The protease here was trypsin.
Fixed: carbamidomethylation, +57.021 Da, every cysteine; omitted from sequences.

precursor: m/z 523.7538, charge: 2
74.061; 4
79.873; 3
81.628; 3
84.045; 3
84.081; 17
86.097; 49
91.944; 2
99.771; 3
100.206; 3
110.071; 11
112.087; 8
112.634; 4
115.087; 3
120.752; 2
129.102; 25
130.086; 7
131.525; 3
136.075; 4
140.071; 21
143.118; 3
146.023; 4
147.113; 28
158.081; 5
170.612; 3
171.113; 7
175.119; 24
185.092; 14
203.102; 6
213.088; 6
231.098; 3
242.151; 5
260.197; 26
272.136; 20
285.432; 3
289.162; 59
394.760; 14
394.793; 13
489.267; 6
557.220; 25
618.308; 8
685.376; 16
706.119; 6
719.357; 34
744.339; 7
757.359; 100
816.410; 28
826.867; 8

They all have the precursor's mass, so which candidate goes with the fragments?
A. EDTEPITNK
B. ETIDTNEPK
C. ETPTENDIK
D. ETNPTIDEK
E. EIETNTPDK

Choice C (ETPTENDIK). b and y ions matched: 1 for A, 3 for B, 7 for C, 3 for D and 1 for E.

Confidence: 0.99
Fragment annotation: 74.06 is imm T, 84.05 is imm E-H2O, 84.08 is imm K-NH3, 86.10 is imm L/I, 129.10 is y1-H2O, 130.09 is y1-NH3, 147.11 is y1, 203.10 is a2, 213.09 is b2-H2O, 231.10 is b2, 260.20 is y2, 489.27 is y4, 557.22 is internal-PTEND, 618.31 is y5, 719.36 is y6, 816.41 is y7